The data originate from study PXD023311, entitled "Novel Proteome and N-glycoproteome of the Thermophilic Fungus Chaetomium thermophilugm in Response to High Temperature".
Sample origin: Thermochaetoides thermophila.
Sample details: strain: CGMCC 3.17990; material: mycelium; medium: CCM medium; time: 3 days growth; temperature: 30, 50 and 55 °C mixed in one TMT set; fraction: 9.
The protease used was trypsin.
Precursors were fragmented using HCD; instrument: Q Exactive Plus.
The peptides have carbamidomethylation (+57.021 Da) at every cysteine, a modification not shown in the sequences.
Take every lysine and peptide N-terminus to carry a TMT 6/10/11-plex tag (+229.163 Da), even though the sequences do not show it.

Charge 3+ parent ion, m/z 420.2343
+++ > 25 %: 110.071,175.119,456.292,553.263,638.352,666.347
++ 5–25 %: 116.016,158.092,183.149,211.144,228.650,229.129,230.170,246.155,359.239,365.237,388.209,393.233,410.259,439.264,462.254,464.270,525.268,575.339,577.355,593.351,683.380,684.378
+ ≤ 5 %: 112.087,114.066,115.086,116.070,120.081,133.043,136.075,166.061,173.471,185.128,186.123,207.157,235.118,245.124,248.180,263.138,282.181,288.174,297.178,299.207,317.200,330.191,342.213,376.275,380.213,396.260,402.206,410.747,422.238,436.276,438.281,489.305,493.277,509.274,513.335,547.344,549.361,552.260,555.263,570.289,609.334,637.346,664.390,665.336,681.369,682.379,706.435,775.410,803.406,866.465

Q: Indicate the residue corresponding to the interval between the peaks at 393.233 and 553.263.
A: A difference of 160.030 is observed; it matches cysteine (C) with carbamidomethylation, residue mass 160.031.

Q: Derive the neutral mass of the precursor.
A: 1257.681 Da, i.e. (m/z − 1.00728) × 3.

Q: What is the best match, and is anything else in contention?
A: YCIHPLAR (prob. 99%)

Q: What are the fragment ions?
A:
ion	m/z
y4	456.292
b2	553.263
H immonium	110.071
b3	666.347
a3	638.352
y1	175.119
b1	393.233
a2	525.268
y3	359.239
internal PL-CO	183.149
cleaved tag	230.170
y4-NH3	439.264
y2	246.155
y4++	228.650
y5	593.351
internal PL	211.144
y2-NH3	229.129
a1	365.237
y1-NH3	158.092
internal PLA	282.181
y3-NH3	342.213
y4-H2O	438.281
C(cam) immonium	133.043
a4	775.410
b4	803.406
b4++	402.206
R-NH3 immonium	112.087
Y immonium	136.075
y7	866.465
y6	706.435
y5++	297.178
internal LA	185.128
internal HP	235.118

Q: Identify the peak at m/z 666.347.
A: At m/z 666.347 the ion is b3, which denotes the first 3 residues (YCI), charge 1+.